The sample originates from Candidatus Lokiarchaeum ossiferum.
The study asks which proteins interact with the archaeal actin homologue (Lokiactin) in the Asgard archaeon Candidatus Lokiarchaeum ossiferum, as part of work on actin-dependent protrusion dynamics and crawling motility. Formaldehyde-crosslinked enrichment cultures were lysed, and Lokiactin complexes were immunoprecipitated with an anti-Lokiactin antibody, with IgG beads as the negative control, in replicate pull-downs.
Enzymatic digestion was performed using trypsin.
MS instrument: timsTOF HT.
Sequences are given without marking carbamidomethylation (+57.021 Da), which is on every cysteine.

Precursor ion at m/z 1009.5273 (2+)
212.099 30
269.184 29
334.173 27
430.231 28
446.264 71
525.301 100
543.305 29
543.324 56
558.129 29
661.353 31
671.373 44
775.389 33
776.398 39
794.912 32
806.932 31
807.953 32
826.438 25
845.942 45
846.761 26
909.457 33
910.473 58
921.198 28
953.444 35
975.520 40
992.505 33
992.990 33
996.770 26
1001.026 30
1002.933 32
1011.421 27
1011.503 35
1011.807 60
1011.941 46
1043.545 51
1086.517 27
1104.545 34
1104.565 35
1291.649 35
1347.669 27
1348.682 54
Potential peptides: {"SIQTLQGSVESLNTNLGEK": "99%"}
Mods: none; Calculated mass: 2017.0328 Da; Precursor error: +3.6 ppm; Intensity explained: 38%; Backbone bonds with an ion: 9 of 18; Source protein: Uncharacterized protein (NEF87_001841, A0ABY6HSM6); Location: 70-88; Species: Candidatus Lokiarchaeum; Measured neutral mass: 2017.040 Da; Order taken from the database: S1-I2, Q3-T4, G7-V9, S11-L12, T14-N15, L16-K19
Annotated peaks:
430.231,b4
446.264,y4
525.301,b5-18
543.305,b5
661.353,y6
671.373,b6
775.389,y7
794.912,y15^2
909.457,y17^2
975.520,y9
1001.026,prec-17^2
1043.545,b10
1104.545,y10
1347.669,y13